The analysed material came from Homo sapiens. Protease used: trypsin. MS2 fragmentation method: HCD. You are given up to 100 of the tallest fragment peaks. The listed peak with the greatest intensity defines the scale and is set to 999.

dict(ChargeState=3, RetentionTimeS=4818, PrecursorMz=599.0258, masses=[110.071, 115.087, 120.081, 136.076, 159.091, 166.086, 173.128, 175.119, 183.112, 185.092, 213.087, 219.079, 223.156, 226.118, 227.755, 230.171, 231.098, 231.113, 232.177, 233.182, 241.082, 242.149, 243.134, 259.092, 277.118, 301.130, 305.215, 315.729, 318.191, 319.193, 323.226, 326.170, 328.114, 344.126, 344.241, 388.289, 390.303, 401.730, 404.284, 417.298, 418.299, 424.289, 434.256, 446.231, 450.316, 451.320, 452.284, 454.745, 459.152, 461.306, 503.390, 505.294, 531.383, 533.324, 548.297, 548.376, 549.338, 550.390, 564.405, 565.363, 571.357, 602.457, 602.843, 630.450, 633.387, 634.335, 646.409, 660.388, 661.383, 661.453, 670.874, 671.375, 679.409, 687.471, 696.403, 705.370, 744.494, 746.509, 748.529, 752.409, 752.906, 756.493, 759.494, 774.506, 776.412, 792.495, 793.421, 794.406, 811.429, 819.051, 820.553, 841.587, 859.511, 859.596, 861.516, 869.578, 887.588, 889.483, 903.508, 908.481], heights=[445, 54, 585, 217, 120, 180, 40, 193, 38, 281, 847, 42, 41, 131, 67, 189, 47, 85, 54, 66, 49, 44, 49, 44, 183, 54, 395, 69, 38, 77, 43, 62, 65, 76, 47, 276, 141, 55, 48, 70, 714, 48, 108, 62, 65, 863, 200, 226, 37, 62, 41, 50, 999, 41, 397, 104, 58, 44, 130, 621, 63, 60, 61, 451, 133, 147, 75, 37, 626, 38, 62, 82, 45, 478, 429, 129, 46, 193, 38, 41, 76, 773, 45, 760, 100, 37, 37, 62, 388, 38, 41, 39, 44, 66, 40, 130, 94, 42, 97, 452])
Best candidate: [TMTpro]-LLVGSLPDMNK[TMTpro] - 99%
Modified residues: a TMTpro tag on the N-terminus and a TMTpro tag on K11
Error: -0.8 ppm
Share of listed intensity explained: 57%
Peptide ends: one end was not made by the enzyme
Peaks accounted for: 531.383 b(2), 451.320 y(1), 213.087 int(PD), 756.493 b(5)-H2O, 774.506 b(5), 418.299 b(1), 565.363 y(2), 687.471 b(4), 908.481 y(5), 630.450 b(3), 696.403 y(3), 305.215 cleaved tag, 811.429 y(4), 185.092 int(PD-CO), 454.745 y(5)++, 746.509 a(5), 390.303 a(1), 869.578 b(6)-H2O, 887.588 b(6), 344.126 int(PDM), 859.596 a(6), 446.231 y(5)-NH3++, 326.170 int(LPD), 794.406 y(4)-NH3, 602.457 a(3), 503.390 a(2), 793.421 y(4)-H2O